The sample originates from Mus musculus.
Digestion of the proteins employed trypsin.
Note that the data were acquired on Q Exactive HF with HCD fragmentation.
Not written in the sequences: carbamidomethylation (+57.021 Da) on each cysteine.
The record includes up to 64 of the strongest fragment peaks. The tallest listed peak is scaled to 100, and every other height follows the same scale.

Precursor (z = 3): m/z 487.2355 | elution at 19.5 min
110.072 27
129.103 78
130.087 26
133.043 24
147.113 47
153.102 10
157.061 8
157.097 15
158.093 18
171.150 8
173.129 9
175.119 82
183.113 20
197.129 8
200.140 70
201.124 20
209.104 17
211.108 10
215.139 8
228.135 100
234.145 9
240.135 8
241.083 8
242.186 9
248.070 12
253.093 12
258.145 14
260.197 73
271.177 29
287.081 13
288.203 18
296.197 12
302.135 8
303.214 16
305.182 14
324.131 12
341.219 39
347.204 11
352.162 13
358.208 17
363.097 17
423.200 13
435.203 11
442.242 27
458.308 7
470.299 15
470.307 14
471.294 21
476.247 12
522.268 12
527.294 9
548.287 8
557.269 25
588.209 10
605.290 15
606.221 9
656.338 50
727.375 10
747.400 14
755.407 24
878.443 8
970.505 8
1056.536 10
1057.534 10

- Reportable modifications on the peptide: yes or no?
  Negative.

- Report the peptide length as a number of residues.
  Number of residues: 14.

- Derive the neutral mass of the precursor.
  (m/z − 1.00728) × 3 = 1458.685 Da.

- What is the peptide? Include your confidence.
  VGSCSDVVVDHASK (high, 99%)

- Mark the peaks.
  110.072 Imm-H; 129.103 a2; 130.087 y1-NH3; 133.043 Imm-C(cam); 147.113 y1; 157.097 b2; 234.145 y2; 302.135 int. SDV; 305.182 y3; 324.131 int. DHA; 352.162 int. VDH; 363.097 int. CSD; 423.200 int. VDHA; 435.203 y12 3+; 442.242 y4; 476.247 y9-H2O 2+; 557.269 y5; 588.209 b6-H2O; 606.221 b6; 656.338 y6; 755.407 y7; 1056.536 y10; 1057.534 y10 13C